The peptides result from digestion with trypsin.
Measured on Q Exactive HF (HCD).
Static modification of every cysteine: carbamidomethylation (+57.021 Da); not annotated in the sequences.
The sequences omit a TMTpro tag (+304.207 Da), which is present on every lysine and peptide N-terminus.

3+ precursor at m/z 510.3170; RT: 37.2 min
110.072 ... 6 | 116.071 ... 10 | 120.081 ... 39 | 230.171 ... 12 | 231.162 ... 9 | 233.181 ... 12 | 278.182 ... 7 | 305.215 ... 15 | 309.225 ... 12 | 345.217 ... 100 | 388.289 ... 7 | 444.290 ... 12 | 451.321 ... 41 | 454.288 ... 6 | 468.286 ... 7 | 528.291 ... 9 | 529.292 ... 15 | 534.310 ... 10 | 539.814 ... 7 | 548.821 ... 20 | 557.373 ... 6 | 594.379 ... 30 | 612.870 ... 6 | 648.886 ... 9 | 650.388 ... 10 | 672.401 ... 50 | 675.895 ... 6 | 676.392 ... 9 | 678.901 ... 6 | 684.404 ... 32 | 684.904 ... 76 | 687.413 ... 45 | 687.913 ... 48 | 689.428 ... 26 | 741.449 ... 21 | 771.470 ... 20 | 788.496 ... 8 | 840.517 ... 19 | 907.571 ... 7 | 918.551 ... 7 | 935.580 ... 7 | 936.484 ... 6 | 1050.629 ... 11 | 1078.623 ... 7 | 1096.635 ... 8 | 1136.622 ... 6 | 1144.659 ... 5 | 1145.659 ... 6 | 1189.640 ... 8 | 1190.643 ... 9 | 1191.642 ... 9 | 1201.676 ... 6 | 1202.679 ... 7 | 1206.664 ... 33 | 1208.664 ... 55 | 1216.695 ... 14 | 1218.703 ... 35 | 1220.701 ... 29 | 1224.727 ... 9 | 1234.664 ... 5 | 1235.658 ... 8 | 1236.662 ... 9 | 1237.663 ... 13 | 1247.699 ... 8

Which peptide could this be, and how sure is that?
RLDVFE[Methyl]K
Estimated confidence: high
Alternatives: none in contention

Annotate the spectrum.
451.321 is y1, 594.379 is y2, 741.449 is y3, 840.517 is y4, 231.162 is b1++, 689.428 is b3, 345.217 is b3++, 788.496 is b4, 468.286 is b5++, 1078.623 is b6, 539.814 is b6++, 557.373 is b2-NH3, 672.401 is b3-NH3, 771.470 is b4-NH3, 1050.629 is a6, 120.081 is imm F, 305.215 is tag ion

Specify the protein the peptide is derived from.
26S proteasome non-ATPase regulatory subunit 1 (PSMD1, Q99460), residues 159 to 165.

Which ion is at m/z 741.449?
What appears at m/z 741.449 is y3, namely the last 3 residues (FEK), charge 1+.